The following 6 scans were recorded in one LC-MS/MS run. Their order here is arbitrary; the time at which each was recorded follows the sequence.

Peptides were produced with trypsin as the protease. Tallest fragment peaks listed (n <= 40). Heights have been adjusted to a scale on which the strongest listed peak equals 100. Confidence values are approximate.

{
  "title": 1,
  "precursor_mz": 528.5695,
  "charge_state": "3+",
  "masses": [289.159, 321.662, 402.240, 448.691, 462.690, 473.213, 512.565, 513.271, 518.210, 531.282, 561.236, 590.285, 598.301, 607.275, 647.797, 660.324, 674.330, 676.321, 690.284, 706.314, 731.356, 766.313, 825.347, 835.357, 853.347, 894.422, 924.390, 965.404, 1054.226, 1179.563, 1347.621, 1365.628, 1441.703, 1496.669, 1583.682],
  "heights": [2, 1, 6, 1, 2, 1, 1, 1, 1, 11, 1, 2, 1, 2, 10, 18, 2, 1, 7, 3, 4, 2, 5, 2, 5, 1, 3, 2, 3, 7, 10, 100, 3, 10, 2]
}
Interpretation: SMADREYAEELNR, 0.99
Explained peaks:
m/z 289.159: y2
m/z 321.662: y5-H2O²⁺
m/z 402.240: y3
m/z 462.690: b8²⁺
m/z 513.271: y4-H2O
m/z 518.210: b9-H2O²⁺
m/z 531.282: y4
m/z 561.236: b5
m/z 590.285: y9²⁺
m/z 647.797: y10²⁺
m/z 660.324: y5
m/z 690.284: b6
m/z 731.356: y6
m/z 825.347: a7
m/z 853.347: b7
m/z 894.422: y7
m/z 924.390: b8
m/z 1179.563: y9
m/z 1347.621: y11-H2O
m/z 1365.628: y11
m/z 1496.669: y12
Retention time: 18.3 min

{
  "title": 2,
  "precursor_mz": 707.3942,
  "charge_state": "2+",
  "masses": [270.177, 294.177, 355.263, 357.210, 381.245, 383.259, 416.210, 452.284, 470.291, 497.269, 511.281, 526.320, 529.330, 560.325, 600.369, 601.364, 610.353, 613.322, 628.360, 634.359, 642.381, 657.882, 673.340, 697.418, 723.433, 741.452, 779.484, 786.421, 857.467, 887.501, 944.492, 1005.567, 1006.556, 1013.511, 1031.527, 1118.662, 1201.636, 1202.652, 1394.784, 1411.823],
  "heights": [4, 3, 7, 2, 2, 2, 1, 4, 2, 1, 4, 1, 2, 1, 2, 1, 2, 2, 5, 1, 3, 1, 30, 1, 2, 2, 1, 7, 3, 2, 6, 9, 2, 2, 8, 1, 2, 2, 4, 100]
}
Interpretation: VIGLSSALPAIC[Carbamidomethyl]GR, 0.99
Explained peaks:
m/z 270.177: b3
m/z 383.259: b4
m/z 452.284: b5-H2O
m/z 470.291: b5
m/z 600.369: a7
m/z 610.353: b7-H2O
m/z 628.360: b7
m/z 673.340: y6
m/z 723.433: b8-H2O
m/z 741.452: b8
m/z 786.421: y7
m/z 857.467: y8
m/z 944.492: y9
m/z 1013.511: y10-H2O
m/z 1031.527: y10
m/z 1201.636: y12
Retention time: 59.9 min

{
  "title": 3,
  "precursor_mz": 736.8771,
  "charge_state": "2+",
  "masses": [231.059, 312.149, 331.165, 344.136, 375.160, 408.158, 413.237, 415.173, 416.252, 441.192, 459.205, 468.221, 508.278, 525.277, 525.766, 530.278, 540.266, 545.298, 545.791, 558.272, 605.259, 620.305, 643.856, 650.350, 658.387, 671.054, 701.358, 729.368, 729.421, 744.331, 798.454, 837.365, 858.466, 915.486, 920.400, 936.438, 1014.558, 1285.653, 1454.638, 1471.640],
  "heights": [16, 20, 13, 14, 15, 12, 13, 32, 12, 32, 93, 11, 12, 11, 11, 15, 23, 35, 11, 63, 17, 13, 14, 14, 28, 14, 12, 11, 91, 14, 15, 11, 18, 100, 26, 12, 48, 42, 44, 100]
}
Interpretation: EVTEVGEALEQIR, 0.99
Explained peaks:
m/z 312.149: b3-H2O
m/z 416.252: y3
m/z 441.192: b4-H2O
m/z 459.205: b4
m/z 530.278: a5
m/z 540.266: b5-H2O
m/z 545.298: y4
m/z 558.272: b5
m/z 658.387: y5
m/z 729.421: y6
m/z 744.331: b7
m/z 858.466: y7
m/z 915.486: y8
m/z 1014.558: y9
Retention time: 51.3 min

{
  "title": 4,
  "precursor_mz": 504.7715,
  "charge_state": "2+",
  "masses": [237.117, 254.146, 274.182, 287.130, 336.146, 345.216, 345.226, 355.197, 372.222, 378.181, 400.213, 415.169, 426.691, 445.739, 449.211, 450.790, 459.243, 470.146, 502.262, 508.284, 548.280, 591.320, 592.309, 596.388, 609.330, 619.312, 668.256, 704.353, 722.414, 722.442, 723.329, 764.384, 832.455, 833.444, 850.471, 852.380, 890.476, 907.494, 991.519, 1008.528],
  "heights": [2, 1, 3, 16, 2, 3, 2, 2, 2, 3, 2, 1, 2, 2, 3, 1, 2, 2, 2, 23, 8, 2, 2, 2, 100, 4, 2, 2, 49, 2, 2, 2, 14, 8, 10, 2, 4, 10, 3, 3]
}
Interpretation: TGQITYAVR, 0.99
Explained peaks:
m/z 274.182: y2
m/z 287.130: b3
m/z 345.226: y3
m/z 372.222: a4
m/z 400.213: b4
m/z 445.739: y8-NH3²⁺
m/z 508.284: y4
m/z 591.320: y5-H2O
m/z 592.309: y5-NH3
m/z 609.330: y5
m/z 722.414: y6
m/z 832.455: y7-H2O
m/z 833.444: y7-NH3
m/z 850.471: y7
m/z 890.476: y8-NH3
m/z 907.494: y8
Retention time: 14.0 min

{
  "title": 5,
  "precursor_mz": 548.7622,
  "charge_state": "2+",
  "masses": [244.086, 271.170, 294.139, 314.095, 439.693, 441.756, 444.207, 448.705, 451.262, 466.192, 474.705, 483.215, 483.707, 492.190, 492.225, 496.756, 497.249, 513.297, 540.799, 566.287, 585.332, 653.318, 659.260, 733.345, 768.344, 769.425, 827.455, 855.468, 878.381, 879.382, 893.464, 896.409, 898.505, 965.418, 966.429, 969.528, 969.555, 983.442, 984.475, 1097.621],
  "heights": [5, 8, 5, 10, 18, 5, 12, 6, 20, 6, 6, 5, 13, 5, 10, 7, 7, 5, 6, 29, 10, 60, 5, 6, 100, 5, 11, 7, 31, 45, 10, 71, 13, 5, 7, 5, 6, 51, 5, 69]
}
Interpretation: LSQDSDYIR, 0.99
Explained peaks:
m/z 271.170: y2-NH3
m/z 444.207: b4
m/z 448.705: y7²⁺
m/z 451.262: y3
m/z 483.215: y8-H2O²⁺
m/z 483.707: y8-NH3²⁺
m/z 492.225: y8²⁺
m/z 566.287: y4
m/z 653.318: y5
m/z 768.344: y6
m/z 879.382: y7-NH3
m/z 896.409: y7
m/z 965.418: y8-H2O
m/z 983.442: y8
Retention time: 13.6 min

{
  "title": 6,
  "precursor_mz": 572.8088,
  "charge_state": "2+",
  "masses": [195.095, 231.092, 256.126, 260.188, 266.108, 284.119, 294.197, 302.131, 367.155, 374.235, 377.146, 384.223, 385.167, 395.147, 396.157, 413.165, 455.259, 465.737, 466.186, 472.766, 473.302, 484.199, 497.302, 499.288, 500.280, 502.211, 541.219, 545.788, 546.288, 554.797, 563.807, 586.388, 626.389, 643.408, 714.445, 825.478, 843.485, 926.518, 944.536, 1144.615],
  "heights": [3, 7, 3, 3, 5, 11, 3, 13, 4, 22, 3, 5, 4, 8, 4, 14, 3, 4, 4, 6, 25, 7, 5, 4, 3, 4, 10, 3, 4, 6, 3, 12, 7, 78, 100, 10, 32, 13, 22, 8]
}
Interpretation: EATEAGLVNLK, 0.99
Explained peaks:
m/z 284.119: b3-H2O
m/z 302.131: b3
m/z 374.235: y3
m/z 384.223: internal-GLVN
m/z 413.165: b4-H2O
m/z 472.766: y9²⁺
m/z 473.302: y4
m/z 484.199: b5-H2O
m/z 499.288: y10-H2O²⁺
m/z 502.211: b5
m/z 541.219: b6-H2O
m/z 563.807: parent-H2O²⁺
m/z 586.388: y5
m/z 626.389: y6-NH3
m/z 643.408: y6
m/z 714.445: y7
m/z 825.478: y8-H2O
m/z 843.485: y8
m/z 926.518: y9-H2O
m/z 944.536: y9
m/z 1144.615: parent
Retention time: 28.0 min